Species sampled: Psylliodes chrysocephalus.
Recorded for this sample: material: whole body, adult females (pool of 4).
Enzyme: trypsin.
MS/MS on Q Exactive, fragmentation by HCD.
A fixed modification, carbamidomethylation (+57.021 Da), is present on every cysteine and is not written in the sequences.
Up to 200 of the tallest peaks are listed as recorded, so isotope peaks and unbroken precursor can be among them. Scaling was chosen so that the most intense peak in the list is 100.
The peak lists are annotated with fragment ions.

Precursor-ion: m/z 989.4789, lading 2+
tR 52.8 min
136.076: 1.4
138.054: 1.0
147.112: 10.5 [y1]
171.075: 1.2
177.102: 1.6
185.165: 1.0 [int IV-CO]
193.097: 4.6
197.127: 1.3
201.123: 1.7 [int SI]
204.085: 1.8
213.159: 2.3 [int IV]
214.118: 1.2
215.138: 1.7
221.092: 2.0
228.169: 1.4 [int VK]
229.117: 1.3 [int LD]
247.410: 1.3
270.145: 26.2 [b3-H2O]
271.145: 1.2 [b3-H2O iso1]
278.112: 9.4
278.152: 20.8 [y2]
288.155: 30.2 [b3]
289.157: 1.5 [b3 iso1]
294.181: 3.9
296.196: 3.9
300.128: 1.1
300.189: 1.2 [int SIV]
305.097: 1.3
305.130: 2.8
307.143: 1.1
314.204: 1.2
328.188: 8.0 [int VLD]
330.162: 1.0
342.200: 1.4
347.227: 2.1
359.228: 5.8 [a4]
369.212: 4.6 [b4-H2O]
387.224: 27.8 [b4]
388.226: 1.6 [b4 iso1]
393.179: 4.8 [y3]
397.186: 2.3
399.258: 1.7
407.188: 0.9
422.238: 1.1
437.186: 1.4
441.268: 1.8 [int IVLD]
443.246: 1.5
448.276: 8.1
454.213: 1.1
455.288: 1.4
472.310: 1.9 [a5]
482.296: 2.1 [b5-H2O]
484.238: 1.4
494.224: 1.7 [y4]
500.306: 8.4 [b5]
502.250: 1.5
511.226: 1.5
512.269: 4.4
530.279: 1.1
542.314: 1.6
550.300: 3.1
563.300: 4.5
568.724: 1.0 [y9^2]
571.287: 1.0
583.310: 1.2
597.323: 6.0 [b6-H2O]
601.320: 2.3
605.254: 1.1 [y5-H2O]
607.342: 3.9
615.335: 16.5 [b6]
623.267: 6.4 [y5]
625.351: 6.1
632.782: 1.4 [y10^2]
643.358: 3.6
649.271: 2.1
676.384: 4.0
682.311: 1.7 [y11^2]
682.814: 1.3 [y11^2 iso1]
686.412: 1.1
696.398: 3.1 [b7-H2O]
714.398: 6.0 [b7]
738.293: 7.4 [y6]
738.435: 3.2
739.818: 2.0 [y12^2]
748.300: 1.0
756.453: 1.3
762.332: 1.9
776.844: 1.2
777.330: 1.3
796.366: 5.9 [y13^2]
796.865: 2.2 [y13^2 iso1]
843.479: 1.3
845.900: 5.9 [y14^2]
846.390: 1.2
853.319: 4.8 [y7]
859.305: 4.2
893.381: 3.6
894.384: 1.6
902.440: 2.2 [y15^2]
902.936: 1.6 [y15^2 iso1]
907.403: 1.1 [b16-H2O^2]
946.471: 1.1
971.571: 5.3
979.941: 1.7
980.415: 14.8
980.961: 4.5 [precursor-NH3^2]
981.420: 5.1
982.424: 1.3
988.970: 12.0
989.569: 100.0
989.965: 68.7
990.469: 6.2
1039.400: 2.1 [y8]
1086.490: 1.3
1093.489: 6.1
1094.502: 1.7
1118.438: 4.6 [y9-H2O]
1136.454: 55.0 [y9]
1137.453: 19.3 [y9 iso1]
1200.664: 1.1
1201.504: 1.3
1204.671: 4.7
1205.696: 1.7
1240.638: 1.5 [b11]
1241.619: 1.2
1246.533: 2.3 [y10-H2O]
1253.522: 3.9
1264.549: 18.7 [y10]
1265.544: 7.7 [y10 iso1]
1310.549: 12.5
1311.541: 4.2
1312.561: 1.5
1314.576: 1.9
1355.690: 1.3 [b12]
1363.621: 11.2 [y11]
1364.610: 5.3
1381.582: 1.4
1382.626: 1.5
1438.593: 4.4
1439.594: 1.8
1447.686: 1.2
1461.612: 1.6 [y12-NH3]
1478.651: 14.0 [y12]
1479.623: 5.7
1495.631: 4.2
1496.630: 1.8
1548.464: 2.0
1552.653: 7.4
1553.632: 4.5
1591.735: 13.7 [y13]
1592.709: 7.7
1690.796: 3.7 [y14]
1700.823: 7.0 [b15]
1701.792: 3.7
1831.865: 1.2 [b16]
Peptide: SSIVLDVKPWDDETDMK
Chance of being right: 99%
Chemical formula: C86H136N20O31S
Precursor error: +1.6 ppm
Share of listed intensity explained: 48%
Backbone bonds with an ion: 15 of 16
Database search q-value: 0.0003
From protein: Elongation factor 1-beta (PSYICH_LOCUS2090, A0A9P0CE77)
Location: 134-150
Species: Psylliodes chrysocephalus
Measured neutral mass: 1976.943 Da
Order not shown by the fragments: none